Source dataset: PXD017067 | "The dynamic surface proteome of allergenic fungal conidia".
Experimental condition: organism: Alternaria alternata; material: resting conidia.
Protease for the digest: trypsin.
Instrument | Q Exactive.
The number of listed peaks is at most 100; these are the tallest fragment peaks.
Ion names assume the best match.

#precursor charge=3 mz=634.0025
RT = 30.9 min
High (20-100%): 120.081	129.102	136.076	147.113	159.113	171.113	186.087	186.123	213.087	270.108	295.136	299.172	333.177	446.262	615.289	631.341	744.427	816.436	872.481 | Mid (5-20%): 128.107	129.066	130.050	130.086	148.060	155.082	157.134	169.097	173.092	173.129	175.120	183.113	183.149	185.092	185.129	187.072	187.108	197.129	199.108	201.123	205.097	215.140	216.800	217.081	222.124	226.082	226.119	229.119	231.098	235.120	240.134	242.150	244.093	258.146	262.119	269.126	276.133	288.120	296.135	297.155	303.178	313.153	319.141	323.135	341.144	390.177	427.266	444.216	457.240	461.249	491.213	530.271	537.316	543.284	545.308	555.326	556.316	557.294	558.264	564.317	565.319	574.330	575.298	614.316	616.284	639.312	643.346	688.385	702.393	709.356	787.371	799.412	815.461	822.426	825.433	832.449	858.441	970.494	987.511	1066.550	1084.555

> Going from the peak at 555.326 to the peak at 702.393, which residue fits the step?
The peaks are 147.067 apart, matching phenylalanine (F) with residue mass 147.068.

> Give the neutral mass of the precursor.
1898.986 Da; that is (m/z − 1.00728) times 3.

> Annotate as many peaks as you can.
120.081 = Imm-F | 129.066 = b2 | 129.102 = y1-H2O | 130.086 = y1-NH3 | 147.113 = y1 | 242.150 = b3 | 244.093 = int(DGA) | 258.146 = y2-H2O | 270.108 = int(PDG) | 299.172 = b4 | 333.177 = y3 | 341.144 = int(PDGA) | 390.177 = int(QFN) | 427.266 = b5 | 446.262 = y4 | 461.249 = int(GKQF) | 537.316 = b6-H2O | 555.326 = b6 | 557.294 = y5-NH3 | 614.316 = y6-NH3 | 631.341 = y6 | 702.393 = b7 | 744.427 = y7 | 799.412 = b8-NH3 | 815.461 = y8 | 816.436 = b8 | 872.481 = y9 | 970.494 = y10-NH3 | 987.511 = y10 | 1066.550 = y11-H2O | 1084.555 = y11

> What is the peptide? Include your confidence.
GAIGKQFNPDGAIGQIGEK, firm, 99%

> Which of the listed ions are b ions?
b2, b3, b4, b5, b6, b7 and b8.

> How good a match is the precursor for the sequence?
Expected m/z 634.0023; deviation +0.3 ppm.